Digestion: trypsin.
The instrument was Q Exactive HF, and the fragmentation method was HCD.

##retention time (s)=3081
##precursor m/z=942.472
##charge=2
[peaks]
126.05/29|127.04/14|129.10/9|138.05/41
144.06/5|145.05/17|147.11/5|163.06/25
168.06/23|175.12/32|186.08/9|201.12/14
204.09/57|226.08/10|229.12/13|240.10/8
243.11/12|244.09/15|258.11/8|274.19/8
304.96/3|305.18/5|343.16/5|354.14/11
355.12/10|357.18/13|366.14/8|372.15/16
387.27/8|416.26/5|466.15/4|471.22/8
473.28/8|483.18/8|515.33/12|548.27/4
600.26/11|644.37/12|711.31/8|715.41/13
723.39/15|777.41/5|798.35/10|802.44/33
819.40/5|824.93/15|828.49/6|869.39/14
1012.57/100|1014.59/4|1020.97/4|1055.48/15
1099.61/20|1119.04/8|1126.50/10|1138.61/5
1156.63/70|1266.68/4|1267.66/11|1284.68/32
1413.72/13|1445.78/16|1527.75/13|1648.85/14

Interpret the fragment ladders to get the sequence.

Neutral mass 1882.929 Da (precursor m/z 942.472, 2+).

y ladder, starting at 19.018 for water plus a proton, read from the C-terminus:
y1 175.12: +156.10 = R
y2 274.19: +99.07 = V
y3 387.27: +113.08 = L/I
y4 515.33: +128.06 = Q
y5 644.37: +129.04 = E
y6 715.41: +71.04 = A
y7 802.44: +87.03 = S
y9 1012.57: +210.13 = a gap consistent with L/I + P
y10 1099.61: +87.04 = S
y11 1156.63: +57.02 = G
y12 1284.68: +128.05 = Q
y13 1413.72: +129.04 = E
Subtracting the last y ion from MH+: 470.22 = unidentified residues

For the b series, read from the N-terminus and start from a proton (1.007):
b2 229.12: +228.11 = a gap consistent with D + L/I, or E + V, or M + P
b3 357.18: +128.06 = Q
b4 471.22: +114.04 = N
b5 600.26: +129.04 = E

Combined: <228.11>QNEQGS<210.13>SAEQLVR. These steps give only the mass of each gap. Any L could be I.

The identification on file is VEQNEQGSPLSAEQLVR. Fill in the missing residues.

- VE: calculated 228.111, observed 228.11
- PL: calculated 210.137, observed 210.13
The whole peptide comes to 1882.938 Da, against 1882.929 measured.

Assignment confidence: 0.99
Annotated peaks:
1012.57,y9
1156.63,y11
802.44,y7
1284.68,y12
175.12,y1
1099.61,y10
372.15,internal EQN
244.09,internal NE
201.12,a2
229.12,b2
1413.72,y13
715.41,y6
357.18,b3
515.33,y4
644.37,y5
243.11,internal QN
1267.66,y12-NH3
600.26,b5
354.14,internal EQN-H2O
226.08,internal NE-H2O
387.27,y3
240.10,internal EQ-H2O
471.22,b4
258.11,internal EQ
274.19,y2
1138.61,y11-H2O
1266.68,y12-H2O
Likely interfering peptide: GQC(cam)GENLAWASYDQTGK, 2+, precursor 942.91. Ions: y1 147.11, y3 305.18, y5 548.27, y8 869.39, y9 1055.48